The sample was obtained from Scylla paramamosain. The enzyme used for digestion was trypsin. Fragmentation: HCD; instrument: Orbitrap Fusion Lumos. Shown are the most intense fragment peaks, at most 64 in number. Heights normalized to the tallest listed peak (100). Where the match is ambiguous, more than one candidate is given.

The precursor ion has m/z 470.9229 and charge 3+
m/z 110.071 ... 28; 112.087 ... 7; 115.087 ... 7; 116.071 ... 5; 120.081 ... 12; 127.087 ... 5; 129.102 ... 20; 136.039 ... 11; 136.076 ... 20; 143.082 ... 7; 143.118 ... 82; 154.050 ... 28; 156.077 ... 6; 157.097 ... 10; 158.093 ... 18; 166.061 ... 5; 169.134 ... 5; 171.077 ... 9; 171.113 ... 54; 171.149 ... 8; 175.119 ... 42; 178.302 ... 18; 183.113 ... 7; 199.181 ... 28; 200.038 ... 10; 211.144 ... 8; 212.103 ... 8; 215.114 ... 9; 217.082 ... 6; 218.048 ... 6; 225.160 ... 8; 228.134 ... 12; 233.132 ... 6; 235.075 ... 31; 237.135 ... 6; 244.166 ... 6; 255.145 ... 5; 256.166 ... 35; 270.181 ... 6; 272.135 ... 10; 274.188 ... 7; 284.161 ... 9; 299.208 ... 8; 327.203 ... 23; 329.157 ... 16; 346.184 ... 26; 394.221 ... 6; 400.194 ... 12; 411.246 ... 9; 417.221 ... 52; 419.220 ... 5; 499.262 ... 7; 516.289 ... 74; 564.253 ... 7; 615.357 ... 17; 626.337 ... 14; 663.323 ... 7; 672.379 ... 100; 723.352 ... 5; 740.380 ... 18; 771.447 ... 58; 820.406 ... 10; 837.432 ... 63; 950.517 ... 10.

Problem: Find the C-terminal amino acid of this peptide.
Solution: Arginine, i.e. R.

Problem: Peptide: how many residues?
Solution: A total of 12 residues.

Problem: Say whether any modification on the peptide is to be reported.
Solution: Yes, the peptide carries oxidation on M4.

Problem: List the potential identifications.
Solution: IISM[+15.9949]LPNSQHVR [confident, 99%]

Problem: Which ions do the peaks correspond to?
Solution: 837.432 y7, 175.119 y1, 199.181 a2, 110.071 immonium H, 740.380 y6, 158.093 y1-NH3, 626.337 y5, 820.406 y7-NH3, 950.517 y8, 411.246 y3, 663.323 int(PNSQHV), 274.188 y2, 564.253 int(PNSQH), 112.087 immonium R-NH3, 394.221 y3-NH3, 723.352 y6-NH3, 419.220 y7 2+

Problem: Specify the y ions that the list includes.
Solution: y1, y2, y3, y5, y6, y7 and y8.

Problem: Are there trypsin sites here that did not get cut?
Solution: No, none.